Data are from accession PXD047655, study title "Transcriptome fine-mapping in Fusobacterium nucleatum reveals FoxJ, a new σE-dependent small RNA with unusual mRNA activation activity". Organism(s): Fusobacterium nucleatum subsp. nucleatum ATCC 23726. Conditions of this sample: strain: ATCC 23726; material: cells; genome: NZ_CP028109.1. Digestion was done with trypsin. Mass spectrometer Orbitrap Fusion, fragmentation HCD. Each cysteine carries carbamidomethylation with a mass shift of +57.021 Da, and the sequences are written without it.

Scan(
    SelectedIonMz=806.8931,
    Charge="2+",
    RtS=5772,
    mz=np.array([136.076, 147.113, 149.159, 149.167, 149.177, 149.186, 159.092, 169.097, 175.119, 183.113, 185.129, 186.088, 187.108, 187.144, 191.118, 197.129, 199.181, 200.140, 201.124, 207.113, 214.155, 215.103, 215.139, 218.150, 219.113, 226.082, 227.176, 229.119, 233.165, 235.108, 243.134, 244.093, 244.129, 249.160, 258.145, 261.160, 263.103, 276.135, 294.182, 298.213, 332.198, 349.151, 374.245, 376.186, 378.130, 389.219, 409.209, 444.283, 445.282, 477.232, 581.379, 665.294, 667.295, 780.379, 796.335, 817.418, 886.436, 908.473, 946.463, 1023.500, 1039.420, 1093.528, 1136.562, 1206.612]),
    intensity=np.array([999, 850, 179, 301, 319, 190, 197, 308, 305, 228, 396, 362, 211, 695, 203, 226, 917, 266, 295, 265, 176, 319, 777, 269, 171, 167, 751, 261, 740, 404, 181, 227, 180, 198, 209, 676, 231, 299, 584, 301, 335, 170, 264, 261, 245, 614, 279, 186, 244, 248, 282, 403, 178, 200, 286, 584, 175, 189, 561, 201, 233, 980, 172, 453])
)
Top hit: VDFDLDKIEEN(+0.98)FK
Probability: 90%
Modified residues: deamidation on N11; Share of listed intensity explained: 13%; Protein's organism: Fusobacterium nucleatum; Order not shown by the fragments: V1-D2, F3-L5
Peak labels:
- y1, 147.113
- a2, 187.108
- b2, 215.103
- y2, 294.182
- y3, 409.209
- y5, 667.295
- y6, 780.379
- y7, 908.473
- y8, 1023.500